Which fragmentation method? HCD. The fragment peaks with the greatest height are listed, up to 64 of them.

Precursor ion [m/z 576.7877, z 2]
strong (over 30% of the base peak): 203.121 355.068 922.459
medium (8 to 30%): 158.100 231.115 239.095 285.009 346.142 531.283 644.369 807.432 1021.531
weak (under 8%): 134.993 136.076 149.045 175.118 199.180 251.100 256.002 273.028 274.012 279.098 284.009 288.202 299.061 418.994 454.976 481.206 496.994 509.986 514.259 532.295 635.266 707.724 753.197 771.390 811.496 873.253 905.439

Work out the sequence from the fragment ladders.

Precursor at m/z 576.7877 and 2+, hence neutral mass 1151.561 Da.

y ladder (C-terminus first), start = water + proton (19.018):
y1 175.118: +156.100 = R
y2 288.202: +113.084 = L/I
y4 531.283: +243.081 = maybe D + Q, or E + N, or G + W; order not shown
y5 644.369: +113.086 = L/I
y6 807.432: +163.063 = Y
y7 922.459: +115.027 = D
y8 1021.531: +99.072 = V
Subtract the last y ion from the whole peptide (MH+): 131.04 = M

The b ions, taken from the N-terminus, build up from a proton (1.007):
b2 231.115: +230.108 = maybe E + T, or M + V; order not shown
b3 346.142: +115.027 = D

These singly charged ions give only part of the sequence: MVDYL[gap 243.081]LR. Each L may be isoleucine.

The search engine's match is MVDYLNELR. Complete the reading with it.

243.081 = NE (calculated 243.086)
Total: 1151.564 Da calculated, 1151.561 Da from the precursor.

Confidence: secure
Annotated peaks: immonium Y at 136.076; y1 at 175.118; a2 at 203.121; b2 at 231.115; internal DY-28 at 251.100; internal DY at 279.098; y2 at 288.202; b3 at 346.142; y4-17 at 514.259; y4 at 531.283; y5 at 644.369; y6 at 807.432; y7-17 at 905.439; y7 at 922.459; y8 at 1021.531